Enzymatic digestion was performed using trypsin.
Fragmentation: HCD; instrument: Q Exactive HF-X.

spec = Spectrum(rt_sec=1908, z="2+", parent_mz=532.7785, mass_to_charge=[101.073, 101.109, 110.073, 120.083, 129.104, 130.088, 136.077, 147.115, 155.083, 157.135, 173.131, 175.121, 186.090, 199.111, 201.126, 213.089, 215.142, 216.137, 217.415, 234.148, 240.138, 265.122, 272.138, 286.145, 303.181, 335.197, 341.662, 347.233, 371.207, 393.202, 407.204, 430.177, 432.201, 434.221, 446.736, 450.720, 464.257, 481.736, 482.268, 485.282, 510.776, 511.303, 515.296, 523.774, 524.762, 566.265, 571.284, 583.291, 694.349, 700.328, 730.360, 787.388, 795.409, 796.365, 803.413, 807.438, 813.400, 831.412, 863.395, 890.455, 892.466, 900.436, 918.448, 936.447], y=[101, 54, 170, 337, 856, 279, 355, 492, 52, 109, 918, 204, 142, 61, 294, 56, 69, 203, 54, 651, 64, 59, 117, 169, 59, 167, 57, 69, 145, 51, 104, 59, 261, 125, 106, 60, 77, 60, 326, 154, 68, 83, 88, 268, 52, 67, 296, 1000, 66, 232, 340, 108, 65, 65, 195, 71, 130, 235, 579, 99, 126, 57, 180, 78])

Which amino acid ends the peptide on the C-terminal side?
K, lysine.

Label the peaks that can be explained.
147.12  y1
234.15  y2
335.20  y3
482.27  y4
694.35  y6
272.14  b2
371.21  b3
583.29  b5
730.36  b6
831.41  b7
918.45  b8
129.10  y1-18
130.09  y1-17
216.14  y2-18
464.26  y4-18
566.27  b5-17
813.40  b7-18
407.20  b7-18^2
900.44  b8-18
450.72  b8-18^2
803.41  a7
523.77  prec-18^2
213.09  int(PD)
101.11  immonium K
120.08  immonium F

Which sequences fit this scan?
RDVPDFTSK (99%)

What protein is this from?
Glutamyl-tRNA(Gln) amidotransferase subunit A (gatA, A0AB35G2T6, Leuconostoc gelidum), residues 242 to 250; it is shared, with other genes numbering 1.

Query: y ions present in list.
y1, y2, y3, y4 and y6.